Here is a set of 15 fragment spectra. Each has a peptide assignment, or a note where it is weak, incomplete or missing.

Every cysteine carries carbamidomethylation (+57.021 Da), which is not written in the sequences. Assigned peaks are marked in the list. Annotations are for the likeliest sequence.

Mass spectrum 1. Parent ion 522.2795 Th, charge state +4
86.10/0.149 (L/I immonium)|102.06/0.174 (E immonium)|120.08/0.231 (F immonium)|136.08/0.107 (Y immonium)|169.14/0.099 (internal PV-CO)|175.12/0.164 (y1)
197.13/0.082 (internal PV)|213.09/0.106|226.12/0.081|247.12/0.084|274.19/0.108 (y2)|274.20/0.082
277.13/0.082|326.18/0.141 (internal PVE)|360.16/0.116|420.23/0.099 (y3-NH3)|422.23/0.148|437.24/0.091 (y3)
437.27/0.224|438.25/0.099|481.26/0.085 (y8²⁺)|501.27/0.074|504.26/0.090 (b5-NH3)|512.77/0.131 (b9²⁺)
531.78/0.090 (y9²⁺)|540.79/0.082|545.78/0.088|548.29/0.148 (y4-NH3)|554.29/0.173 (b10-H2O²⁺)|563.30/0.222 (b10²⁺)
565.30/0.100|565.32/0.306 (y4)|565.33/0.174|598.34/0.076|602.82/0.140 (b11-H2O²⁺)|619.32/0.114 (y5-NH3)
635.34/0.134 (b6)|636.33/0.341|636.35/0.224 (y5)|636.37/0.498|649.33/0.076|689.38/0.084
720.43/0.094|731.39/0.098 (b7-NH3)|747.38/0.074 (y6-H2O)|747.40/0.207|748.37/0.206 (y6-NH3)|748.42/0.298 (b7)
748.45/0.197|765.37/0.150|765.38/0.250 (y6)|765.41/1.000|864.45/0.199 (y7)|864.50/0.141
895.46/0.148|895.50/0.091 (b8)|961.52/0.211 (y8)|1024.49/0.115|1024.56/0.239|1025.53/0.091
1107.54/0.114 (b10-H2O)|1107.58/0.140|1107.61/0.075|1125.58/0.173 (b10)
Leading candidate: NAVHVNLFETPVEAQYVR
How sure: high, 99%
Mods: none
Molecular formula: C94H144N26O28
Calculated mass: 2085.0643 Da
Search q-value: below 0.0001
From protein: Lactadherin (MFGE8, Q08431)
Protein's organism: Homo sapiens
Neutral mass: 2085.089 Da
Order taken from the database: N1-N6

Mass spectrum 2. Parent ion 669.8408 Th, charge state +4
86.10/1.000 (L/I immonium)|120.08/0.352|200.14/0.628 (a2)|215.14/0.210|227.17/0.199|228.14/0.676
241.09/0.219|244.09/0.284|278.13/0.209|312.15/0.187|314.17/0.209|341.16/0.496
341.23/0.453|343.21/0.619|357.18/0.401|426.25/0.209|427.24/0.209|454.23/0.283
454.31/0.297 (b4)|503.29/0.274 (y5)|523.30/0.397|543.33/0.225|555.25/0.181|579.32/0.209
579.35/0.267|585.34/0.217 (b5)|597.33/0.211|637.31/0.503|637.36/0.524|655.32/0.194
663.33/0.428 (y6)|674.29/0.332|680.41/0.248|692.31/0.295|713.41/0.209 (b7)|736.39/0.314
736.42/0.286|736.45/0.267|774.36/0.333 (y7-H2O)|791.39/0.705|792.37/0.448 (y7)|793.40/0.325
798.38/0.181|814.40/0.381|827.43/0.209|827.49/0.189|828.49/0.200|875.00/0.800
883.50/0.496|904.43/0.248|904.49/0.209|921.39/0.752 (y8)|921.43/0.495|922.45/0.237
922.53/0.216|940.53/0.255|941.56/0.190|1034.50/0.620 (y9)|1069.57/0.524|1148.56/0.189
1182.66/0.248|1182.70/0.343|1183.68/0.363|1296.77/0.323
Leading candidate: NILIMAGDEASTIAEIIEECGGLEK
How sure: low, 60%
Neutral mass: 2675.334 Da

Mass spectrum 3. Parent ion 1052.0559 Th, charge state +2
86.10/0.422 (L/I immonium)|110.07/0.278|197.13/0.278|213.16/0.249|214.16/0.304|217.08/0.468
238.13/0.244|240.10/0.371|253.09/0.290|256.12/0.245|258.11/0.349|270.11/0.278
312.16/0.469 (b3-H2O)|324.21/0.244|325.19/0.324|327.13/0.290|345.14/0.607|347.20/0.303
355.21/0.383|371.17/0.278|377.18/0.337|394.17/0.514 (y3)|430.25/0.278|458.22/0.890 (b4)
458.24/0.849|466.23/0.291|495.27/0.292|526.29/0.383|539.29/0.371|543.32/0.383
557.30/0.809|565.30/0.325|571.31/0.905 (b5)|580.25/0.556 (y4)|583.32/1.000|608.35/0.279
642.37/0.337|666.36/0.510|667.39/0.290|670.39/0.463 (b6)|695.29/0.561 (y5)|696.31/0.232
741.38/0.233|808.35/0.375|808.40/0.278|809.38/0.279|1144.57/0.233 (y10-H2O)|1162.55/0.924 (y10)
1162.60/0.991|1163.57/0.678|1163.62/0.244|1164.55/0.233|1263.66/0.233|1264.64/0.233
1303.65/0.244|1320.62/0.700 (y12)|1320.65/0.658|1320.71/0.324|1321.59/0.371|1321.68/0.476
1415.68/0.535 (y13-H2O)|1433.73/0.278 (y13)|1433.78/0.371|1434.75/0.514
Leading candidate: ISEQIVIGTPGTVLDWCSK
How sure: fairly high, 90%
Mods: only the fixed ones
Molecular formula: C93H151N23O30S
Calculated mass: 2102.0718 Da
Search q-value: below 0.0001
Neutral mass: 2102.097 Da
Order taken from the database: I1-Q4, G8-T9, P10-L14, C17-K19

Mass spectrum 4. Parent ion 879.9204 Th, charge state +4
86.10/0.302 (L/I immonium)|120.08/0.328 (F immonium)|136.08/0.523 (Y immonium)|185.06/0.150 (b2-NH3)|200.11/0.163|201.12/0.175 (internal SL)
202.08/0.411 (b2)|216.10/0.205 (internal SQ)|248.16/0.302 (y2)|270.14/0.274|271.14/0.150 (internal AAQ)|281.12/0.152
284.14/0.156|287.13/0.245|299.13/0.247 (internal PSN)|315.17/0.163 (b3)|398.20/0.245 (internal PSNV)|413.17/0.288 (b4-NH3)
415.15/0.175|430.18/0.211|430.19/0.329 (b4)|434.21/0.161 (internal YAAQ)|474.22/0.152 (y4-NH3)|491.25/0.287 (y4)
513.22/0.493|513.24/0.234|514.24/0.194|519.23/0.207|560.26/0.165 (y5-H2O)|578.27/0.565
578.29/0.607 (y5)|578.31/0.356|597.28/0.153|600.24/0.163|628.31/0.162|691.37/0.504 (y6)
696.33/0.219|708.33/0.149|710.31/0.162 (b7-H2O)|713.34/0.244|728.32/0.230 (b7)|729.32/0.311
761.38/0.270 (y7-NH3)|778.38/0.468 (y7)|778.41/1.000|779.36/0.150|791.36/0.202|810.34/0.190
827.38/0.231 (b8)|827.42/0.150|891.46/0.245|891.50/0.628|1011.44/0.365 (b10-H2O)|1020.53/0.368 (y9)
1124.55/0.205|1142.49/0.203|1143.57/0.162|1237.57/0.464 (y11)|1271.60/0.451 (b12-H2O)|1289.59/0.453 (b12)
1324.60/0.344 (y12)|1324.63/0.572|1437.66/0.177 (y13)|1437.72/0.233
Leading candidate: SNLDPSNVDSLFYAAQASQALSGCEISISNETK
How sure: fairly high, 90%
Mods: only the fixed ones
Molecular formula: C148H234N40O57S
Calculated mass: 3515.6362 Da
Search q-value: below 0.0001
From protein: Dolichyl-diphosphooligosaccharide--protein glycosyltransferase subunit 2 (RPN2, P04844)
Protein's organism: Homo sapiens
Neutral mass: 3515.652 Da
Order taken from the database: S1-N2, P5-N7, D9-F12, Y13-A20, G23-C24, E25-I26, N30-E31, T32-K33

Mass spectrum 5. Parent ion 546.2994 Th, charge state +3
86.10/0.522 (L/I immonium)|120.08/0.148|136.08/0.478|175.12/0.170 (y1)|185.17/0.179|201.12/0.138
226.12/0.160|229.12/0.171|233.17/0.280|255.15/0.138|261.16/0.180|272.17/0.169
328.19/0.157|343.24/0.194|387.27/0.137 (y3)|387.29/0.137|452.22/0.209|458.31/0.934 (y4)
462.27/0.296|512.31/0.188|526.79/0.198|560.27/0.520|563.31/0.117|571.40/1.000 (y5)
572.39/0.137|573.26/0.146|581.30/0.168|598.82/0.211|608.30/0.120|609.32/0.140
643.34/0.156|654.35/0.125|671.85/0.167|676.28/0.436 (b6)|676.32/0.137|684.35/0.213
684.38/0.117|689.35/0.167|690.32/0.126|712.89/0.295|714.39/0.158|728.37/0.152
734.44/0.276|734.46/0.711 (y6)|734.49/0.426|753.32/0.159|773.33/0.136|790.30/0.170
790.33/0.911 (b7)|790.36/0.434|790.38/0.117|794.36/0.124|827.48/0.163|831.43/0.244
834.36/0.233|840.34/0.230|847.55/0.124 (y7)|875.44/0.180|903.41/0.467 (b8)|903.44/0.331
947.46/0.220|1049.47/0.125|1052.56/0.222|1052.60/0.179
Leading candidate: RTSSEDNLYLAVLR
How sure: high, 99%
Mods: none
Molecular formula: C70H117N21O24
Calculated mass: 1635.8580 Da
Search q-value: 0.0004
From protein: Isoform 4 of Plectin (PLEC, Q15149-4)
Protein's organism: Homo sapiens
Neutral mass: 1635.876 Da
Order taken from the database: R1-D6, V12-L13

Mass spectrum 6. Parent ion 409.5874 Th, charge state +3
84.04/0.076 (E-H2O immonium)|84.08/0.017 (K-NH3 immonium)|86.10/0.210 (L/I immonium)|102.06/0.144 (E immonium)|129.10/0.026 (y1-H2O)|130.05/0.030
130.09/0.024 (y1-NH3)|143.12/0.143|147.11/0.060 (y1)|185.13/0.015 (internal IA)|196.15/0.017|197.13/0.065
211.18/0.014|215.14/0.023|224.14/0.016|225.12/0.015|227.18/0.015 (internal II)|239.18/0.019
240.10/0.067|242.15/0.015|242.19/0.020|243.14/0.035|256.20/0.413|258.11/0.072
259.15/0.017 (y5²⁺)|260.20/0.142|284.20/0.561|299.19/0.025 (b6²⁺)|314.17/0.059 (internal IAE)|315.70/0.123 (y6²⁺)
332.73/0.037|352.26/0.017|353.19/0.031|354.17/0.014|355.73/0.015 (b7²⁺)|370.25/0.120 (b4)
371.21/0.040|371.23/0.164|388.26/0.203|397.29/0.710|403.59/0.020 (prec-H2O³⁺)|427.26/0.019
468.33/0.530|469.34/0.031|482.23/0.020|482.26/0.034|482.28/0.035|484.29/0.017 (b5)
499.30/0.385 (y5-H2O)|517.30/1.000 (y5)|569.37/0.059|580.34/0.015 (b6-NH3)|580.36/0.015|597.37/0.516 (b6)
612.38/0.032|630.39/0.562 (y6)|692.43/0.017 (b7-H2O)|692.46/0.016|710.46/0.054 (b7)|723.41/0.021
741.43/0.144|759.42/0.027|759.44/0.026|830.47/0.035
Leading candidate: AKVANIIAEVAK
How sure: medium, 80%
Neutral mass: 1225.740 Da

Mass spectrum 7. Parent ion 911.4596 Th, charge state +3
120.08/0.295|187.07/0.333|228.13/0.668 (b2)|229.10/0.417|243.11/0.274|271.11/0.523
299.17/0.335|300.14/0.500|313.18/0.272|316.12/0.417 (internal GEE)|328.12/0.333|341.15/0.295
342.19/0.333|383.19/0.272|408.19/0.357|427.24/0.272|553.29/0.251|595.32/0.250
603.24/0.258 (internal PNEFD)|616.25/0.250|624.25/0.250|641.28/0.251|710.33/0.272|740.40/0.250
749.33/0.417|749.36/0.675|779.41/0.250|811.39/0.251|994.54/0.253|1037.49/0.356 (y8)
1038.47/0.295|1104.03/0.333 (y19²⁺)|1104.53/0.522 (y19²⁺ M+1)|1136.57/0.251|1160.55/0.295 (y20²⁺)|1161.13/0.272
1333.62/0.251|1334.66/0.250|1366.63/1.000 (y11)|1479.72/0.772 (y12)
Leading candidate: LNNALGEEVEALISELCKPNEFDK
How sure: fairly high, 90%
Mods: only the fixed ones
Molecular formula: C118H190N30O42S
Calculated mass: 2731.3375 Da
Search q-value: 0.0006
From protein: Protein Shroom3 (SHROOM3, Q8TF72)
Protein's organism: Homo sapiens
Neutral mass: 2731.357 Da
Order taken from the database: L1-N2, N3-A4, G6-L12, S14-L16, C17-K24

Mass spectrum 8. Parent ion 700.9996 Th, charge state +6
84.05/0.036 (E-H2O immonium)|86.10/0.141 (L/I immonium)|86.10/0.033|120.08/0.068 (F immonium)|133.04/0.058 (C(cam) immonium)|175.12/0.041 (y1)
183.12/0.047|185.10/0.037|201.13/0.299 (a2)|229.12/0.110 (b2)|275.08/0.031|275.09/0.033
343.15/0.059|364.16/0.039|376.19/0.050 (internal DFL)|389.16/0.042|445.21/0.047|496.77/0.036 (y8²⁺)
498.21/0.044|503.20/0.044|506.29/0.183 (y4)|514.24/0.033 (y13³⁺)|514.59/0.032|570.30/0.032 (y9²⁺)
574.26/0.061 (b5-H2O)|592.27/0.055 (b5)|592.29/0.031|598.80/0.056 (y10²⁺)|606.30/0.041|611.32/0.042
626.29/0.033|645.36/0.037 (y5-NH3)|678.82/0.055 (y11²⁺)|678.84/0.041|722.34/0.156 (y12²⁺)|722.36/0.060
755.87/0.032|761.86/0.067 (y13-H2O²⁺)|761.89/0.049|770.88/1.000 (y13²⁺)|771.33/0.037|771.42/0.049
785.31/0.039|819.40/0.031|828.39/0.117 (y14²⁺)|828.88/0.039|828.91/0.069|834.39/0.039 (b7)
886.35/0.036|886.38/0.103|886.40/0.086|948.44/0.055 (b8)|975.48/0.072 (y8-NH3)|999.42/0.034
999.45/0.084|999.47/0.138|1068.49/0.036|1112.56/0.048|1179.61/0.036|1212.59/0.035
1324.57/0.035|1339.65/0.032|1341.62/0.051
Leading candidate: DLTDFLENVLTCHVCLDICNIDPSCGFGSWRPSFR
How sure: fairly high, 90%
Mods: only the fixed ones
Molecular formula: C182H274N50O57S4
Calculated mass: 4199.8962 Da
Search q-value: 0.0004
From protein: Collagen alpha-3(VI) chain (COL6A3, P12111)
Protein's organism: Homo sapiens
Neutral mass: 4199.954 Da
Order taken from the database: D1-L2, T3-F5, L6-E7, V9-I21, G28-R31, P32-F34

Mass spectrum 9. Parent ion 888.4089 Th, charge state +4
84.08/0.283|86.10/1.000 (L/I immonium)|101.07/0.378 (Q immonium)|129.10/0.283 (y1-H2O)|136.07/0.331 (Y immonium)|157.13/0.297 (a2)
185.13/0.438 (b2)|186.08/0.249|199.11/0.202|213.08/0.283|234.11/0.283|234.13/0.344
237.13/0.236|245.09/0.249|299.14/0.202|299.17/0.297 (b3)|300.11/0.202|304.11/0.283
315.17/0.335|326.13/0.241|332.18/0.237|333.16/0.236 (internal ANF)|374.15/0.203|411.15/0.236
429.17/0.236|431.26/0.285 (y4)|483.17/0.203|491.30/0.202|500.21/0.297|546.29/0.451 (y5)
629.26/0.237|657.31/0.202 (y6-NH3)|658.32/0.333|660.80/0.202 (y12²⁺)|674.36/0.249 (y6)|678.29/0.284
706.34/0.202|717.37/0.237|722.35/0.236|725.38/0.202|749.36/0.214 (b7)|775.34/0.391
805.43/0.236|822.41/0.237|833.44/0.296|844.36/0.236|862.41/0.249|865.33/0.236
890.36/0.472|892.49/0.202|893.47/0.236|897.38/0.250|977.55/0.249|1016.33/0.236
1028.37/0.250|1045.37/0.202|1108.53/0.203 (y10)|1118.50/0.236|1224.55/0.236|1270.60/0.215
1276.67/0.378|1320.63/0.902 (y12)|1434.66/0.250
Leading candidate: IANFTSDVEYSDDHCHLILPDSEAFQDVQGK
How sure: fairly high, 90%
Mods: only the fixed ones
Molecular formula: C154H228N40O55S
Calculated mass: 3549.5994 Da
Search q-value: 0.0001
From protein: Plexin-C1 (PLXNC1, O60486)
Protein's organism: Homo sapiens
Neutral mass: 3549.606 Da
Order taken from the database: I1-A2, F4-D7, V8-L19, P20-D21, S22-F25, V28-K31

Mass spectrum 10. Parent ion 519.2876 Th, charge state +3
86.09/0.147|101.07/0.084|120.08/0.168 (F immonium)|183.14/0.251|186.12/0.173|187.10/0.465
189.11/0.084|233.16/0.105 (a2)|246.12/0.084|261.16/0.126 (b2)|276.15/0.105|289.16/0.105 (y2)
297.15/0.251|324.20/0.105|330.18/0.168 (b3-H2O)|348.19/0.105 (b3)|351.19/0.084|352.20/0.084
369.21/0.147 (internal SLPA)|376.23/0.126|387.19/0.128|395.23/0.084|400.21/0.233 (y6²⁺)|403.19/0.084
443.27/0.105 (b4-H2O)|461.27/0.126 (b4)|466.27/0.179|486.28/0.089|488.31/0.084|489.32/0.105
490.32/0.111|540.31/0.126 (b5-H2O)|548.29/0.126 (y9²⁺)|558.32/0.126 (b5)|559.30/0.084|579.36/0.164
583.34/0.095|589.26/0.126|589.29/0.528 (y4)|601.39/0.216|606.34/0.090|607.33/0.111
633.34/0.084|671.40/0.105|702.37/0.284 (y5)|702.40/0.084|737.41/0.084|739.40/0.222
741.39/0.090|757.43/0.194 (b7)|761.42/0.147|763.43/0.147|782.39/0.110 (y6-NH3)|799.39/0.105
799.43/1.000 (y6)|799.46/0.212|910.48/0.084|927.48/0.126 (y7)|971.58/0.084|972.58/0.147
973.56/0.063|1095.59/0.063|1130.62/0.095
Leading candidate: LFSLPAQPLWNNR
How sure: high, 99%
Mods: none
Molecular formula: C73H110N20O18
Calculated mass: 1554.8307 Da
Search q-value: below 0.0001
From protein: Double-strand-break repair protein rad21 homolog (RAD21, O60216)
Protein's organism: Homo sapiens
Neutral mass: 1554.841 Da
Order taken from the database: L1-F2, W10-N11, N12-R13

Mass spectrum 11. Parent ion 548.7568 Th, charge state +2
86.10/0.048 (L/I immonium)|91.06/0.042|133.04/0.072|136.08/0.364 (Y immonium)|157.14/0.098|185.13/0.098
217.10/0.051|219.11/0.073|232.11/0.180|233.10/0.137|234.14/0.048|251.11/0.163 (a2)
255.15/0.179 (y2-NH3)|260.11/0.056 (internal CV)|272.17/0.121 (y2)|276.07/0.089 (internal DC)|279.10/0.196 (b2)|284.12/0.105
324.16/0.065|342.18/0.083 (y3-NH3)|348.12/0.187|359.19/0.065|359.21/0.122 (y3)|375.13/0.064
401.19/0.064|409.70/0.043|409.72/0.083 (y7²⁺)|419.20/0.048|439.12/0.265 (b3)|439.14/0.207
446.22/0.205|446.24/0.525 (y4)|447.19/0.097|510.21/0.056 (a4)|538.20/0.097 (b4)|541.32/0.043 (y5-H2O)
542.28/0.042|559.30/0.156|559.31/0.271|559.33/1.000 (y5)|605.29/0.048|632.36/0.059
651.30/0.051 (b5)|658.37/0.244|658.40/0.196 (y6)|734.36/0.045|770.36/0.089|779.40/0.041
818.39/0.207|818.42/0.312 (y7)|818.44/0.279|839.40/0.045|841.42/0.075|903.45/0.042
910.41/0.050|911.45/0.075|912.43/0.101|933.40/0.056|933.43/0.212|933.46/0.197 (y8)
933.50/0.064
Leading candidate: YDCVISSPR
How sure: high, 99%
Mods: only the fixed ones
Molecular formula: C46H73N13O16S
Calculated mass: 1095.5019 Da
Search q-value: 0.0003
From protein: Multifunctional procollagen lysine hydroxylase and glycosyltransferase LH3 (PLOD3, O60568)
Protein's organism: Homo sapiens
Neutral mass: 1095.499 Da
Order taken from the database: P8-R9

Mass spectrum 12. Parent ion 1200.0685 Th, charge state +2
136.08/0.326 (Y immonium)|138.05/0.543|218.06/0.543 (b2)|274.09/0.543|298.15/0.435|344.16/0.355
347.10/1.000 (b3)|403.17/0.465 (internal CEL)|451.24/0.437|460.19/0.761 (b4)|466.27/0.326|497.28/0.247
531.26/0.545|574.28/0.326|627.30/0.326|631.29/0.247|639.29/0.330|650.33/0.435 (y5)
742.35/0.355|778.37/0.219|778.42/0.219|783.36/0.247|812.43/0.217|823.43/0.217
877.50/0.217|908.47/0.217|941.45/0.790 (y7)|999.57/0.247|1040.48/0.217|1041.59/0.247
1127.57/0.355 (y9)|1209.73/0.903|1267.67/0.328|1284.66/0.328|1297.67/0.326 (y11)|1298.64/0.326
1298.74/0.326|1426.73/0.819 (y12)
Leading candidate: GCELVDLADEVASVYQSYQPR
How sure: fairly high, 90%
Mods: only the fixed ones
Molecular formula: C103H159N27O37S
Calculated mass: 2398.1111 Da
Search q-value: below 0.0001
From protein: Mitochondrial antiviral-signaling protein (MAVS, Q7Z434)
Protein's organism: Homo sapiens
Neutral mass: 2398.122 Da
Order taken from the database: G1-C2, V5-D9, V11-A12, S13-V14, Y15-Q16, S17-R21

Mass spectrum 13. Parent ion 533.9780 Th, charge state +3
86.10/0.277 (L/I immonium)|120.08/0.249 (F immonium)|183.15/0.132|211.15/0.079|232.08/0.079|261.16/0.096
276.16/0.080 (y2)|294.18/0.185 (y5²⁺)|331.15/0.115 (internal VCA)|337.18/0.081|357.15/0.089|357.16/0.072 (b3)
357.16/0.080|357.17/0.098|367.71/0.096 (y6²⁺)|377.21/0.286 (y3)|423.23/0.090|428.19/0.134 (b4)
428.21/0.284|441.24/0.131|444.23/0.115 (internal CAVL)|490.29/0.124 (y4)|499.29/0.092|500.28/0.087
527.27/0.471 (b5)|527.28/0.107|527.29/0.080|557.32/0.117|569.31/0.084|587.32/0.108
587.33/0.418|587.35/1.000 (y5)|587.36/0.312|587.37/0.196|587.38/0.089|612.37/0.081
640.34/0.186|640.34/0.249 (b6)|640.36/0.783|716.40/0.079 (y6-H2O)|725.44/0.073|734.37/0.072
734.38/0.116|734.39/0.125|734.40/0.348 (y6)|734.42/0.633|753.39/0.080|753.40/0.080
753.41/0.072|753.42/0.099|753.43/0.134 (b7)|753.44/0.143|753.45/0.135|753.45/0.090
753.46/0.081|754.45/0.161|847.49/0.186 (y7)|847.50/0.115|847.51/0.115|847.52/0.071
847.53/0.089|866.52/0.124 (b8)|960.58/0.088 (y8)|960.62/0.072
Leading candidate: PVCAVLLLFPITEK
How sure: fairly high, 90%
Mods: only the fixed ones
Molecular formula: C76H126N16O19S
Calculated mass: 1598.9106 Da
Neutral mass: 1598.912 Da
Order taken from the database: P1-C3, E13-K14

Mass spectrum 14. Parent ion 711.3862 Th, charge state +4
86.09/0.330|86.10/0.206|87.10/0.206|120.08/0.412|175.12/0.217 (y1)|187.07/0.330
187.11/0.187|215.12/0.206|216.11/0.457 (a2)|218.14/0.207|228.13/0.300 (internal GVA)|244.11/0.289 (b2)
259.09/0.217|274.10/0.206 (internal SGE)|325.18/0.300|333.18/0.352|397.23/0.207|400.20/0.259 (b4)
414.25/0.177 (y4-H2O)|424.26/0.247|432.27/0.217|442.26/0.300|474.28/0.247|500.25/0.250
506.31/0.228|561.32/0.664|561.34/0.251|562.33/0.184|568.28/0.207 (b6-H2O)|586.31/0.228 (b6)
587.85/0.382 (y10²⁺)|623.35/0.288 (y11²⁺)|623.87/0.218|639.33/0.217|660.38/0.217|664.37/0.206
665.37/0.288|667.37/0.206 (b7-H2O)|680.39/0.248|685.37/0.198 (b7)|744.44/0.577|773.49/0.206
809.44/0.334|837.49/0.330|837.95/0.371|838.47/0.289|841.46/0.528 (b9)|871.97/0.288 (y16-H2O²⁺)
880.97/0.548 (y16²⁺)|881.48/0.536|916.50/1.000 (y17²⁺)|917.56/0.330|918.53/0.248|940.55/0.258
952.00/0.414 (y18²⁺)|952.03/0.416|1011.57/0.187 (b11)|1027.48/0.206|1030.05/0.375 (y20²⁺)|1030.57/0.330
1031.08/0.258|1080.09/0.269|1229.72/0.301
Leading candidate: GWGVSVVVGVAASGEEIATRPFQLVTGR
How sure: fairly high, 90%
Mods: none
Molecular formula: C127H204N36O38
Calculated mass: 2841.5137 Da
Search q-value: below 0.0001
From protein: Alcohol dehydrogenase class-3 (ADH5, P11766)
Protein's organism: Homo sapiens
Neutral mass: 2841.516 Da
Order taken from the database: G1-W2, G3-V4, S5-V6, S13-I17, T19-G27

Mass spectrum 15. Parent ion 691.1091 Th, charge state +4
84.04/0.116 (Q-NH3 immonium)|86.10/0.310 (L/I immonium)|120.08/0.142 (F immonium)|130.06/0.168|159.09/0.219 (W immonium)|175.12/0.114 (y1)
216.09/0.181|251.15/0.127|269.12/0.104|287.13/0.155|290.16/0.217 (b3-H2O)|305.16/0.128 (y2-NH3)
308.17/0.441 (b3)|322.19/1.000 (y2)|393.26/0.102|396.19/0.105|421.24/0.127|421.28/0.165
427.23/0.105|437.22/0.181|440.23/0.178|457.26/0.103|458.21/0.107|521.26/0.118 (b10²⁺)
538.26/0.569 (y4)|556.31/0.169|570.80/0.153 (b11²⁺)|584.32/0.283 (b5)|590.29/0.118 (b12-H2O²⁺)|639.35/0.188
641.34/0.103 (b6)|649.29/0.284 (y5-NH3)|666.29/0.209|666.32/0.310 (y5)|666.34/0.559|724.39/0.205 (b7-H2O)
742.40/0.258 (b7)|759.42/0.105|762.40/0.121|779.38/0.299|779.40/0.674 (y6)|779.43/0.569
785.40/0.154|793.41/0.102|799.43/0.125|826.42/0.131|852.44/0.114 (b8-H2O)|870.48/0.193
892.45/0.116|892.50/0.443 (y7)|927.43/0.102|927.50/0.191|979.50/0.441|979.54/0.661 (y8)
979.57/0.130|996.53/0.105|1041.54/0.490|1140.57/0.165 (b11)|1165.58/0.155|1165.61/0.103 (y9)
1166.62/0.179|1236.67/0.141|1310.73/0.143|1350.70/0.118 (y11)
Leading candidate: GLHLYGTQGNVGLTNAWSIIQTDFR
How sure: high, 99%
Mods: none
Molecular formula: C124H189N35O37
Calculated mass: 2760.3984 Da
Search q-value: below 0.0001
From protein: Tetraspanin-4 (TSPAN4, O14817)
Protein's organism: Homo sapiens
Neutral mass: 2760.407 Da
Order taken from the database: G1-H3, L4-Y5, Q8-N10, G12-T14, N15-A16, T22-D23

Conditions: The sample was prepared from Homo sapiens. Raw data were re-searched with three search engines and a combined score under target-decoy FDR control. Runs are repeated analyses of the same fibroblast line, with no experimental groups. Digested with trypsin. The experiment used TripleTOF 5600 as its mass spectrometer.